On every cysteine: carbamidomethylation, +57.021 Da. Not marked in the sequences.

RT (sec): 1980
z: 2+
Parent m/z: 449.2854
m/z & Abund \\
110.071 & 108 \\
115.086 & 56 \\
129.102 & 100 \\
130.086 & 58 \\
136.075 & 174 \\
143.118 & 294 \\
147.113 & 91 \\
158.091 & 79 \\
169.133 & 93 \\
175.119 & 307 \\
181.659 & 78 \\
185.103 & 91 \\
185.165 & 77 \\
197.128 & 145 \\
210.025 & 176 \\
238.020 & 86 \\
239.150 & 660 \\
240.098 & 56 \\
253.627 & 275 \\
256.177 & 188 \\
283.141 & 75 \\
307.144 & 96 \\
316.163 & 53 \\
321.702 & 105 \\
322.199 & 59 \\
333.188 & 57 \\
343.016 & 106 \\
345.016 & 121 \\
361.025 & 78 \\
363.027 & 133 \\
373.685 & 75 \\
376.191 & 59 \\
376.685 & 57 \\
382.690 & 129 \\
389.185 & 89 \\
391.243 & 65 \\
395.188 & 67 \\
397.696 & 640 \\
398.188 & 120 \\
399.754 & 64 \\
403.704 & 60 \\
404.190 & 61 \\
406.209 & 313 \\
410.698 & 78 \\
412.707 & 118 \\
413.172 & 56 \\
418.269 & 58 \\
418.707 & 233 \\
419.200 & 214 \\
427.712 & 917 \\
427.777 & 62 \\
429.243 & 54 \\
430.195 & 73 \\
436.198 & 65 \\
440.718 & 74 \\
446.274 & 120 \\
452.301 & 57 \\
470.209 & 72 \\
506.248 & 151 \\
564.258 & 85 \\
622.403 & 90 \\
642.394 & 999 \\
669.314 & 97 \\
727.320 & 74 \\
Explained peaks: 175.119 is y1 +R | 333.188 is y3 +GT | 446.274 is y4 +I | 642.394 is y6 +PV | 321.702 is y6++ | 399.754 is y7++ +R | 256.177 is b2 +VR | 452.301 is b4 +PV | 622.403 is b6 +IG | 158.091 is y1-NH3 | 316.163 is y3-NH3 | 429.243 is y4-NH3 | 391.243 is y7-NH3++ | 239.150 is b2-NH3
Potential peptides:
1) VRPVIGTR - 0.99
Precursor mass error: +0.7 ppm; Matched intensity: 30%; Source protein: Probable oxidoreductase (Rv3777, P72043); Position in protein: 295-302; Protein's organism: Mycobacterium tuberculosis; Neutral mass: 896.556 Da; Residues the ladder does not order: P3-V4
Further peaks fit a co-eluting peptide: HRPDYLQTCR/3 at m/z 449.22, with 436.198 is y3 | 506.248 is b4 | 564.258 is y4 | 669.314 is b5

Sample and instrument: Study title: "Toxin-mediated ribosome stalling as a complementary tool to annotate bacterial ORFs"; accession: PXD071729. Sample: Mycobacterium tuberculosis H37Rv. Digestion was done with trypsin. The mass spectrometer used for acquisition was Orbitrap Eclipse.